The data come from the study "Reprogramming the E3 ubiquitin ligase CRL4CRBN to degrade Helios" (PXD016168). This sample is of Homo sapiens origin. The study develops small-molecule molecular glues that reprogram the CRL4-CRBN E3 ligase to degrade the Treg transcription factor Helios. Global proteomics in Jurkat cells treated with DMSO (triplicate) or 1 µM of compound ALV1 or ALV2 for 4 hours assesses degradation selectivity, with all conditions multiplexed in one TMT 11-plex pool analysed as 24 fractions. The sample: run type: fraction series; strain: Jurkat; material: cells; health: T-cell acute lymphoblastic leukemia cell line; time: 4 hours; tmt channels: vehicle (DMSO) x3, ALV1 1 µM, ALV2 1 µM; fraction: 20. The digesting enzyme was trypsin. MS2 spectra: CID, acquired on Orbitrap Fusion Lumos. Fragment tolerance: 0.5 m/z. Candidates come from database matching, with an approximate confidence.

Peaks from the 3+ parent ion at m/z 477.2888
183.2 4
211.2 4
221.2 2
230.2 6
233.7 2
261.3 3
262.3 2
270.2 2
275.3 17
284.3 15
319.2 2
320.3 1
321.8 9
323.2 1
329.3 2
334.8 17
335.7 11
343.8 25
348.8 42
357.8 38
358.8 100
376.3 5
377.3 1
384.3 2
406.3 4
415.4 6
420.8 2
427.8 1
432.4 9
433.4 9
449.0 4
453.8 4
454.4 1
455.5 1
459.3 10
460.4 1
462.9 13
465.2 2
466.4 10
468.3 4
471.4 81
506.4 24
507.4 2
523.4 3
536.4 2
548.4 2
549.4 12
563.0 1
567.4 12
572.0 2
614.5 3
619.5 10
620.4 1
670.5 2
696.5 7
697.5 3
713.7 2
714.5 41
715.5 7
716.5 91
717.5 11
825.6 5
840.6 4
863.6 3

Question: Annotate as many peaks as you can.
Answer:
m/z 506.4: y4
m/z 619.5: y5 +L
m/z 716.5: y6 +P
m/z 358.8: y6^2
m/z 863.6: y7 +F
m/z 432.4: y7^2
m/z 466.4: b2 +(+229.16)-VH
m/z 233.7: b2^2
m/z 567.4: b3 +T
m/z 284.3: b3^2
m/z 714.5: b4 +F
m/z 357.8: b4^2
m/z 406.3: b5^2 +P
m/z 462.9: b6^2 +L
m/z 536.4: b7^2 +F
m/z 572.0: b8^2 +A
m/z 549.4: b3-H2O
m/z 696.5: b4-H2O
m/z 453.8: b6-H2O^2
m/z 471.4: prec-H2O^3
m/z 507.4: y4 iso1
m/z 620.4: y5 iso1
m/z 697.5: b4-H2O iso1
m/z 715.5: b4 iso1
m/z 717.5: y6 iso1

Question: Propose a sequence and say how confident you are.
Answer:
#1 (+229.16)-VHTFPLFAIR, probability 0.99

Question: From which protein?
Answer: E3 ubiquitin-protein ligase synoviolin (SYVN1, Q86TM6), residues 237 to 246.

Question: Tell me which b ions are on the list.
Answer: b2, b3, b4, b5, b6, b7 and b8.

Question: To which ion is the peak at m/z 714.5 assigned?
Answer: Assignment for m/z 714.5: b4, i.e. the first 4 residues (VHTF), charge 1+.